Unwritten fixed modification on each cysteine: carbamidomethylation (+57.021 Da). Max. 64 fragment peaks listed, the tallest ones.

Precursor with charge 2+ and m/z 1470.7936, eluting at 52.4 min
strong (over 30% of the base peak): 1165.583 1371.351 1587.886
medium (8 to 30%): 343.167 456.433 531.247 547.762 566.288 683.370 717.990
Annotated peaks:
- 566.29: y6
- 1165.58: y12
- 1587.89: y16
- 343.17: b3 +LND
- 683.37: b6 +NLL
Shortlist:
  LNDNLLSIVGAENPVLISAAEQIFSAGGK [low, 60%]

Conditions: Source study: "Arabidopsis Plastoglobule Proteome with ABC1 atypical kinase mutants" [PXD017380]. Source organism: Arabidopsis thaliana. Sample details: strain: Col-0; time: 2.5 weeks growth; medium: soil, 16 hour photoperiod. The protein sample was treated with trypsin for digestion. Measurements were performed with Q Exactive as the instrument.